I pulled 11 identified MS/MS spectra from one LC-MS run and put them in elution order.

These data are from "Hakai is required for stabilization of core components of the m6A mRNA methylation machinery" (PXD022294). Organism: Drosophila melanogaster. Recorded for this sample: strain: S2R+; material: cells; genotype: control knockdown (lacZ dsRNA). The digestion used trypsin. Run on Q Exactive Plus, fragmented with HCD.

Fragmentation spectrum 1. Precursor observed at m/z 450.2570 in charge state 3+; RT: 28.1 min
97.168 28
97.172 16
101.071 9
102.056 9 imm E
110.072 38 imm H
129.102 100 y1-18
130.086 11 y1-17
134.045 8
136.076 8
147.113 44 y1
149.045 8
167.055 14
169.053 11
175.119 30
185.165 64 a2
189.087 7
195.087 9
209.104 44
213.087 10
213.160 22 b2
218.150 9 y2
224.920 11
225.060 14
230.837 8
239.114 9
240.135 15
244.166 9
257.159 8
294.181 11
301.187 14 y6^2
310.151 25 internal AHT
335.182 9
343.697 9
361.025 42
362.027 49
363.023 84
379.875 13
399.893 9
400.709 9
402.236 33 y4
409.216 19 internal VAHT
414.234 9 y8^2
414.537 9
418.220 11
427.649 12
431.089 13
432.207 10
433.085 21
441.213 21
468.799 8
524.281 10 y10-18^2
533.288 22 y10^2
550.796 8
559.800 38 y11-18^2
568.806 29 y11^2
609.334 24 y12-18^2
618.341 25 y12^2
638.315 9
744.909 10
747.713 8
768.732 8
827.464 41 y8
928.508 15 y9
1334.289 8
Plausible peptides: {"IVAHTPEAKPSAK": "99%"}

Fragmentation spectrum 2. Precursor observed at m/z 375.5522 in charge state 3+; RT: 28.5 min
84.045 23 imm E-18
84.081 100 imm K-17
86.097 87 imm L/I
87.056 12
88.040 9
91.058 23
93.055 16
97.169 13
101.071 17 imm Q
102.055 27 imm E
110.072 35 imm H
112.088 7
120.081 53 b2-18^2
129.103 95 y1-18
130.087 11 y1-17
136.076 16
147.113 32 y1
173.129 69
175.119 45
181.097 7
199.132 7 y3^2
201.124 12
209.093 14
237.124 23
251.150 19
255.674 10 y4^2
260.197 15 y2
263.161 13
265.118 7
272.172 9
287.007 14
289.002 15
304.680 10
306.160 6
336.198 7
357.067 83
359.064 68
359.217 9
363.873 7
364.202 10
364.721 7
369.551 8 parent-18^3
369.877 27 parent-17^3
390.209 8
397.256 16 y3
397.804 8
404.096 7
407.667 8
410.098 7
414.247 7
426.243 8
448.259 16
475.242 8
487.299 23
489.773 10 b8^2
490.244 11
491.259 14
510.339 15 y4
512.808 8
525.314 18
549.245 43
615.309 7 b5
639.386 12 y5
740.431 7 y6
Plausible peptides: {"KQQTELHLK": "99%"}

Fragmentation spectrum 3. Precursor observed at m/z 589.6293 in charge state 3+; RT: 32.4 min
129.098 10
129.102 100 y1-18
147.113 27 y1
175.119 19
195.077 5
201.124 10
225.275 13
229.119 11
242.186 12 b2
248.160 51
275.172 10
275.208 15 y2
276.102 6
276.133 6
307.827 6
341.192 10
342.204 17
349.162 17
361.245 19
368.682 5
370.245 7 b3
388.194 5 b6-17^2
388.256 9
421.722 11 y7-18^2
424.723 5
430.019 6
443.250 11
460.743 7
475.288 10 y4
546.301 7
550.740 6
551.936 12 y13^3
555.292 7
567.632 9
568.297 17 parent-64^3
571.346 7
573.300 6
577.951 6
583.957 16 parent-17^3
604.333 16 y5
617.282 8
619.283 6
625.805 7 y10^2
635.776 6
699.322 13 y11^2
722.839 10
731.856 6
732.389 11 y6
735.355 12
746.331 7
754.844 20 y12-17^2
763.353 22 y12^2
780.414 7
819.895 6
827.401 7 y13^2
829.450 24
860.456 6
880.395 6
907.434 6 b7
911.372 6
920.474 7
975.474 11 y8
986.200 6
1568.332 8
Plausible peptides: {"LKQM[Oxidation]FQDQQEAEKK": "99%"}

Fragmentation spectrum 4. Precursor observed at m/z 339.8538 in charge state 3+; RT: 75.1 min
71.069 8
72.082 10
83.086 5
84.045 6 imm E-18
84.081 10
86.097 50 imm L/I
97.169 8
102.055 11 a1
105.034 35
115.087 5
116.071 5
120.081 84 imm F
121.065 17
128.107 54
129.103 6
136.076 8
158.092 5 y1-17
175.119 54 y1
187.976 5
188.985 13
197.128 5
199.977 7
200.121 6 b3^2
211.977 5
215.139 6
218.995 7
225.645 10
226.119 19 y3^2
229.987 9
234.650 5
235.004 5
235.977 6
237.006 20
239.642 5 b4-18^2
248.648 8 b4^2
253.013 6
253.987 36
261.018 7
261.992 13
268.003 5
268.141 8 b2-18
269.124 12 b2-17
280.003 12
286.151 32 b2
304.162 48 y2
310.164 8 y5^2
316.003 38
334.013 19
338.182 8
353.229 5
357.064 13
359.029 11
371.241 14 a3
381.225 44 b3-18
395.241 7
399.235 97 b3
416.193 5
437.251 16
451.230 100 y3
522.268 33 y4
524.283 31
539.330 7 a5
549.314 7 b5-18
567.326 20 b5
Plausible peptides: {"ERLPAFER": "99%"}

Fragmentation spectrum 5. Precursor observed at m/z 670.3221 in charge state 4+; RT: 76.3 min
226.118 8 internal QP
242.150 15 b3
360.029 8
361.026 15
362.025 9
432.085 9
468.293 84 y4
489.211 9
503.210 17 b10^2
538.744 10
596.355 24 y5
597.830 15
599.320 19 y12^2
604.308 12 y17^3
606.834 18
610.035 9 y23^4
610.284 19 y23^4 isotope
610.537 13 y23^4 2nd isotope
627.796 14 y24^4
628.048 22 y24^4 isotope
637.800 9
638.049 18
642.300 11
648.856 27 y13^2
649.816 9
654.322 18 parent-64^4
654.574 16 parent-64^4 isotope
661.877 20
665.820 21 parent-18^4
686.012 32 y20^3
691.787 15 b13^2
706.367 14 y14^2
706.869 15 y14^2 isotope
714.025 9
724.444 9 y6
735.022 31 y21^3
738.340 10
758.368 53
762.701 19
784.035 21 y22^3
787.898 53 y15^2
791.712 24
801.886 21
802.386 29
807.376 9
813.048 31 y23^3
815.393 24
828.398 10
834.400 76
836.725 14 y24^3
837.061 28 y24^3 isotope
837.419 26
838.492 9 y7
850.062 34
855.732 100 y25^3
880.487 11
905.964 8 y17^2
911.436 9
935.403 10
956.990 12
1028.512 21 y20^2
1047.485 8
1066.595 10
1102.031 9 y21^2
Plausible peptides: {"IGASM[Oxidation]M[Oxidation]GSTHVYDVSGSGANKQPPVR": "99%"}

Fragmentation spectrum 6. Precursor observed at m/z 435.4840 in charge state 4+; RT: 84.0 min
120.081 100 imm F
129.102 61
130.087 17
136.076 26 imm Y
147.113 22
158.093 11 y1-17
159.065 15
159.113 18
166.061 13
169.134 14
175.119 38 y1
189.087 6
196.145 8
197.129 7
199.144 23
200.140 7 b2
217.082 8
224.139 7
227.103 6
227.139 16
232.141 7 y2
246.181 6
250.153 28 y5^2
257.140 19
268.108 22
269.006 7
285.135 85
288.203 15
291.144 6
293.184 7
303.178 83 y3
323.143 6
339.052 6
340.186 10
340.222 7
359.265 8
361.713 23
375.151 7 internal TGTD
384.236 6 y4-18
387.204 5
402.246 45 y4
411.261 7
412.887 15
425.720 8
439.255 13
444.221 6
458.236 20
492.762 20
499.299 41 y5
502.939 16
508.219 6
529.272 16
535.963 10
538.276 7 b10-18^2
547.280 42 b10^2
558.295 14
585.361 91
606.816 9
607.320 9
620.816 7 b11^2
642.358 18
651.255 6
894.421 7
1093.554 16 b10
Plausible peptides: {"AKYKEVTGTDFPVAGR": "90%"}

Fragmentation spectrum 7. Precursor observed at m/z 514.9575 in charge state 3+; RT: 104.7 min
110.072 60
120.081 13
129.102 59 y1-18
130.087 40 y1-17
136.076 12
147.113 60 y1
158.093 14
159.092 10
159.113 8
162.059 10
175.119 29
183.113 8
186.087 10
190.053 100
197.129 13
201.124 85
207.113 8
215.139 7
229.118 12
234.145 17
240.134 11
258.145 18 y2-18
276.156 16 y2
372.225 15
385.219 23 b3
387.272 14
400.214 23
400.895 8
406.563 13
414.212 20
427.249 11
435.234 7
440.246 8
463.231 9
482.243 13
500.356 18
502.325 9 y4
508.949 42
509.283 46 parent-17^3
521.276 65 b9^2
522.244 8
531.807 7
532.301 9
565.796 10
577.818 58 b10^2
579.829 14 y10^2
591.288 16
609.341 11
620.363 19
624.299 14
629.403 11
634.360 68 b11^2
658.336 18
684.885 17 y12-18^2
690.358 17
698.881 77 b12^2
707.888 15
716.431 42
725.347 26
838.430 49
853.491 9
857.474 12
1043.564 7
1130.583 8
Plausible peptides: {"RLDASIRNDLLEK": "90%"}

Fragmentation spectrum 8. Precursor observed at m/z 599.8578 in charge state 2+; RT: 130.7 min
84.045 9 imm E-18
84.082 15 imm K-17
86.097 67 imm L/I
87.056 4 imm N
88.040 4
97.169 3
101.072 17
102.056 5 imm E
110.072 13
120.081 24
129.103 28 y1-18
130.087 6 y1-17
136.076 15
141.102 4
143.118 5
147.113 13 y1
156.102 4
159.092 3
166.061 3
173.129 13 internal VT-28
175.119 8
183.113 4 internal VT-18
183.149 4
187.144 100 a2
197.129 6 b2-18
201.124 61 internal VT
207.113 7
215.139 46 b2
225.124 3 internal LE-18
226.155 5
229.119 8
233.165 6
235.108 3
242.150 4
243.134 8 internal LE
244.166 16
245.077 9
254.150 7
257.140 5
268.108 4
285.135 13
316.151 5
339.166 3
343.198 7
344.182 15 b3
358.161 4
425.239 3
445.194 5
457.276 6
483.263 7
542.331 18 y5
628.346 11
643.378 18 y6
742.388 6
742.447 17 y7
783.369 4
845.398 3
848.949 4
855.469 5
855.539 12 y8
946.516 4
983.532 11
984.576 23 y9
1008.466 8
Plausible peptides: {"TLELVTPNAIK": "99%"}

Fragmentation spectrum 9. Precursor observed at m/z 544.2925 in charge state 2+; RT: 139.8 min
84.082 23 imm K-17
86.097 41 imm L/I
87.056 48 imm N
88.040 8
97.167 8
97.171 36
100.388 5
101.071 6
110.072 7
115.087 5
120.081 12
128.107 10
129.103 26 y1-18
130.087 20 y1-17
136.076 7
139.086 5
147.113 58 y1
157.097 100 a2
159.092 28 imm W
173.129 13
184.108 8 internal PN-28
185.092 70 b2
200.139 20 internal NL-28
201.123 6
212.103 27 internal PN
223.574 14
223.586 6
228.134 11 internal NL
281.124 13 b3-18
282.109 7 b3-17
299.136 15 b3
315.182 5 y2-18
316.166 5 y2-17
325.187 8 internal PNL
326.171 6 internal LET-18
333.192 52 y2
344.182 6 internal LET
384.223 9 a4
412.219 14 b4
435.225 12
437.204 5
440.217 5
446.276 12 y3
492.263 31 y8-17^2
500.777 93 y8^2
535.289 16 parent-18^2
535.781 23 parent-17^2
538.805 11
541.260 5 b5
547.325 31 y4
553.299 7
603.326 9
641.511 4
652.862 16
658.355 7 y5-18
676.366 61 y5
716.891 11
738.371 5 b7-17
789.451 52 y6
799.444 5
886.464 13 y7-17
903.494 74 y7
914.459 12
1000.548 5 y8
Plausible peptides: {"SPNLETLWK": "99%"}

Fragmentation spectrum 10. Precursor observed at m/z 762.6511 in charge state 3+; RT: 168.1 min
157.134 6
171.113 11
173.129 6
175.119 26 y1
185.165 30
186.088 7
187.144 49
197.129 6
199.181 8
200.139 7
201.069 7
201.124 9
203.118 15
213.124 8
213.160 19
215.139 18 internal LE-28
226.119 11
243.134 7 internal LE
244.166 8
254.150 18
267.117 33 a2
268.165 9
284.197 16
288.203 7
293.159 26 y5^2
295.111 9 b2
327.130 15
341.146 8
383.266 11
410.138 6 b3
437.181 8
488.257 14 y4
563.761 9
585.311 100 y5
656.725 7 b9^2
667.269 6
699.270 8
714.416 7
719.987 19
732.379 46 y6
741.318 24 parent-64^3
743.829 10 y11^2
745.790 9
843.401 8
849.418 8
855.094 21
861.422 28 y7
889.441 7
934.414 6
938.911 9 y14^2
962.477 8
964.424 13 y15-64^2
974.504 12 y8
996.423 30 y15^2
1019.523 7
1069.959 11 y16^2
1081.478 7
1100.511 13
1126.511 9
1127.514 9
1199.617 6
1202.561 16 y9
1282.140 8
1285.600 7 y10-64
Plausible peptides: {"M[Oxidation]FDDQFHM[Oxidation]C[Nethylmaleimide]LEFPAQNR": "99%"}

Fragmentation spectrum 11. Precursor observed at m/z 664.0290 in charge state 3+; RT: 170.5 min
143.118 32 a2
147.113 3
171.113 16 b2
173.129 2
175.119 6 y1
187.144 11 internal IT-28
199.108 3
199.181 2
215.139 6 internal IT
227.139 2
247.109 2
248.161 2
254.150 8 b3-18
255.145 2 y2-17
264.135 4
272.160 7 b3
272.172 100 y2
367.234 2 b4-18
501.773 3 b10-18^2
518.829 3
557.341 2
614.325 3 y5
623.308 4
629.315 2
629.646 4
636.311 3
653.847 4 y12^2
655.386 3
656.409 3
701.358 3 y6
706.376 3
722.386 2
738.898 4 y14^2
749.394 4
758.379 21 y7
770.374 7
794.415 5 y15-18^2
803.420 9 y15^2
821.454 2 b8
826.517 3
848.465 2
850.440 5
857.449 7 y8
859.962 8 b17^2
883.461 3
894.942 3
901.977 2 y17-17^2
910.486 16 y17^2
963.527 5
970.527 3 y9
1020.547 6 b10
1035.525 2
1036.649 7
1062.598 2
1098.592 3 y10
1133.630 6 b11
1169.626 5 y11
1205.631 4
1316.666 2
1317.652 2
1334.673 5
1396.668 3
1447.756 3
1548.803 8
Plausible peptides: {"GITLEGLHAQLVGSNLDPR": "99%"}
Probably co-isolated: TPYTKPSAEELFDM[Oxidation]LTK, 3+, precursor 663.00. Ions: y1 at 147.11; b2 at 199.11; y2 at 248.16; y5 at 623.31; y6 at 770.37; y7 at 883.46; y12 at 1396.67